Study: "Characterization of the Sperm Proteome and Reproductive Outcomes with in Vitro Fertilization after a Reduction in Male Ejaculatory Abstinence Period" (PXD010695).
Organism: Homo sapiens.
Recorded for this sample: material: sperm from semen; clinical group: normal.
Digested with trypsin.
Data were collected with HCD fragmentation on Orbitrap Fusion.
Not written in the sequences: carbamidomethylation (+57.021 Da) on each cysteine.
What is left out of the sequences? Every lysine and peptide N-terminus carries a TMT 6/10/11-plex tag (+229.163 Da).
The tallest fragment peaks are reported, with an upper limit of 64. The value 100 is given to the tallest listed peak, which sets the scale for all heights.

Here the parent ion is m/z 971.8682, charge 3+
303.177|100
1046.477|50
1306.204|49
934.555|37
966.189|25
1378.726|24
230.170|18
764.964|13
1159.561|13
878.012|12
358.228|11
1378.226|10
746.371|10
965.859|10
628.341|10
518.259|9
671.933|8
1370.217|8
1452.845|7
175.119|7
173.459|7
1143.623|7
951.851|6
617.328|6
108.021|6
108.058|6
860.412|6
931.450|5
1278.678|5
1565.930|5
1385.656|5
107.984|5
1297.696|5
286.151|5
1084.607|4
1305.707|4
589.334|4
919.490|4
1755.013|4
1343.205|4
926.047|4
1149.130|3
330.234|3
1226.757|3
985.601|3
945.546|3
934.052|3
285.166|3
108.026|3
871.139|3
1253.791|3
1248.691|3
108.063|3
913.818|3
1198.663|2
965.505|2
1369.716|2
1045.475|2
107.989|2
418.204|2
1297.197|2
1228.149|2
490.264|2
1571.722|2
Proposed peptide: QCVENADLPEGEKKPIDQR (probable)
Mods: only the fixed ones
Calculated monoisotopic mass: 2912.5634 Da
Precursor mass error: +6.6 ppm
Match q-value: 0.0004
Protein's organism: Homo sapiens
Observed mass: 2912.583 Da
Order not fixed by the main ion series: P9-E10, G11-E12, P15-I16
What each peak is:
y2	303.18
b7	1046.48
b17²⁺	1306.20
y12²⁺	934.56
parent-NH3³⁺	966.19
cleaved tag	230.17
y9²⁺	764.96
b8	1159.56
y11²⁺	878.01
b1	358.23
b4	746.37
parent-H2O³⁺	965.86
y5	628.34
b2	518.26
y7²⁺	671.93
y1	175.12
b14²⁺	1143.62
b3	617.33
b5	860.41
b6	931.45
y18²⁺	1278.68
b10	1385.66
b17-NH3²⁺	1297.70
y2-NH3	286.15
y15²⁺	1084.61
a3	589.33
y11	1755.01
y12-NH3²⁺	926.05
y16²⁺	1149.13
a1	330.23
y6	985.60
y2-H2O	285.17
b16²⁺	1248.69
y17²⁺	1198.66
y3	418.20
b17-H2O²⁺	1297.20
a2	490.26
b12	1571.72